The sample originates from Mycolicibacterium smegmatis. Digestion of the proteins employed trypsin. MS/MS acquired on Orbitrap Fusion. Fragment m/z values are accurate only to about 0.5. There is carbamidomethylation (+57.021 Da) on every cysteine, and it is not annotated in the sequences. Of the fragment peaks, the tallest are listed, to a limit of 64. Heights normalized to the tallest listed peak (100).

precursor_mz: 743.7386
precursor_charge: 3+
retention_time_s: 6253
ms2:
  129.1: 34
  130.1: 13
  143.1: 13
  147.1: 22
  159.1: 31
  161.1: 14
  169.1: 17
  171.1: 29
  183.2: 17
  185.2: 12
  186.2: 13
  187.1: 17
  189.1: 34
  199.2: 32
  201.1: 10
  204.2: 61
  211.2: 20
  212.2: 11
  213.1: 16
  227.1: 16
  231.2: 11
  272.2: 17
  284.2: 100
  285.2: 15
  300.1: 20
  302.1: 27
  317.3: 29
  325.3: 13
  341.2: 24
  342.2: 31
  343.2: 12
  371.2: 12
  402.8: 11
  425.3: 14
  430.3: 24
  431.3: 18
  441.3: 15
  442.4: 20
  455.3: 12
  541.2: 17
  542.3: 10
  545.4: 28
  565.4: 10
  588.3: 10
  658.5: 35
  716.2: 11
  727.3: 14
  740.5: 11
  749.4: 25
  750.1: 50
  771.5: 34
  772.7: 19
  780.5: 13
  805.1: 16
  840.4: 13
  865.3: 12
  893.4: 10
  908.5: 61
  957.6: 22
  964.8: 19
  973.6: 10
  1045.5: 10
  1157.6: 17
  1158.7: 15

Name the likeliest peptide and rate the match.
STILSTEPDKAEWLIDLLGK (high)

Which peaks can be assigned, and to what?
129.1 y1-18, 147.1 y1, 159.1 immonium W, 161.1 a2, 171.1 b2-18, 186.2 y2-18, 187.1 y2-17, 189.1 b2, 204.2 y2, 284.2 b3-18, 302.1 b3, 317.3 y3, 430.3 y4, 545.4 y5, 658.5 y6, 749.4 y13^2, 771.5 y7, 772.7 y7+i, 805.1 y14-18^2, 957.6 y8, 964.8 y17^2, 1157.6 y10, 1158.7 y10+i